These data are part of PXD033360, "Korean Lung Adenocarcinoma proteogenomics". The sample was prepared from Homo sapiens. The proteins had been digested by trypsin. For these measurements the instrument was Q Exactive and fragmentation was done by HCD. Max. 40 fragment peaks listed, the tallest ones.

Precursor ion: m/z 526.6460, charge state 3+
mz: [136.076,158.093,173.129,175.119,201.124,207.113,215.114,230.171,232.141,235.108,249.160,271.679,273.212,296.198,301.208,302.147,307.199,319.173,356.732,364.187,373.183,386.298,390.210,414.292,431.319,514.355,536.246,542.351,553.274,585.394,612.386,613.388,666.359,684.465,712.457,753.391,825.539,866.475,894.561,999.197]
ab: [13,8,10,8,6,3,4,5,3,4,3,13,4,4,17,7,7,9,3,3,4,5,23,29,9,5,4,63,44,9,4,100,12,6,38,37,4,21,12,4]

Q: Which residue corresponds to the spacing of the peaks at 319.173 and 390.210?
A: The gap equals 71.037 and corresponds to alanine (A), which has a residue mass of 71.037.

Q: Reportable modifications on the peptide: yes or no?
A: Yes: a TMT 6/10/11-plex tag on the N-terminus.

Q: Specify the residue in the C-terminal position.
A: It is arginine (R).

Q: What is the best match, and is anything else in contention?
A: (+229.16)-AIQAVLSLYASGR
Probability correct: 99%
Alternative assignments: -

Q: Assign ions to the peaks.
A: 136.076 Imm-Y, 158.093 y1-17, 173.129 LS-28 internal, 175.119 y1, 201.124 LS internal, 207.113 YA-28 internal, 215.114 y2-17, 230.171 intact tag, 232.141 y2, 235.108 YA internal, 273.212 a1, 301.208 b1, 302.147 y3-17, 319.173 y3, 364.187 SLY internal, 373.183 y4-17, 386.298 a2, 390.210 y4, 414.292 b2, 514.355 a3, 536.246 y5-17, 542.351 b3, 553.274 y5, 585.394 a4, 613.388 b4, 666.359 y6, 684.465 a5, 712.457 b5, 753.391 y7, 825.539 b6, 866.475 y8, 894.561 b7-18

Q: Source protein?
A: Actin, cytoplasmic 2 (ACTG1, P63261), residues 135 to 147; it is shared, with other genes numbering 6.

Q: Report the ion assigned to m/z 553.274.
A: The ion observed at m/z 553.274 is y5. It represents the last 5 residues (YASGR), charge 1+.

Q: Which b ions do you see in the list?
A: b1, b2, b3, b4, b5 and b6.

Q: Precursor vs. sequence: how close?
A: The computed m/z is 526.6453; the error is therefore +1.4 ppm.